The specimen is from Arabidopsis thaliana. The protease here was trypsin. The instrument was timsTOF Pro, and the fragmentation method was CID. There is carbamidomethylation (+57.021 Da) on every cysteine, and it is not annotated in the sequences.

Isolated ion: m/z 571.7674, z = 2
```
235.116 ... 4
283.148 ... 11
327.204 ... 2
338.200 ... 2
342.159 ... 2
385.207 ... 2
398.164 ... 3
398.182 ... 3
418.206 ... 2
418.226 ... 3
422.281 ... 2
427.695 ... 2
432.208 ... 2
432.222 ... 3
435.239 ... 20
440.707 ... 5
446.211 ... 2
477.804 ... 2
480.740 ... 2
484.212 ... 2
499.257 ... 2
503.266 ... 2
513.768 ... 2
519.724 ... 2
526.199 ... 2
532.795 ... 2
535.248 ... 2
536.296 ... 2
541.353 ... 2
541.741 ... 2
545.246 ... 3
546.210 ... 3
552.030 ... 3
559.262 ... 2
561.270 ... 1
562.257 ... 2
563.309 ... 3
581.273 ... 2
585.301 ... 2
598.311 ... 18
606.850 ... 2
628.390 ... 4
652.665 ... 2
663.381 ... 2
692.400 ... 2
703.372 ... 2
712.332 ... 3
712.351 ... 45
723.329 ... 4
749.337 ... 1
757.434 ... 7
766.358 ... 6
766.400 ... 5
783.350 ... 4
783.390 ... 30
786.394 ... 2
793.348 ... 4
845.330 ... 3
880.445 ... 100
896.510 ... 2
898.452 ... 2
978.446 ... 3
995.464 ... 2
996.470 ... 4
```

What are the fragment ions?
y3 (435.239), y4 (598.311), y5 (712.332), y6 (783.390), y7 (880.445), y8 (995.464), b5 (545.246), y3-NH3 (418.206), y4-NH3 (581.273), y6-NH3 (766.358), y7-NH3^2 (432.208), y8-NH3 (978.446), internal PANY (446.211)

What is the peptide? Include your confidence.
FDPANYPYR
Conf.: 99%

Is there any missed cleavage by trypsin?
None.

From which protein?
Alpha-dioxygenase 1 (DOX1, Q9SGH6), residues 83 to 91 (not unique: other genes encoding it, 3).

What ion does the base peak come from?
The annotation at m/z 880.445 is y7, which stands for the last 7 residues (PANYPYR), charge 1+.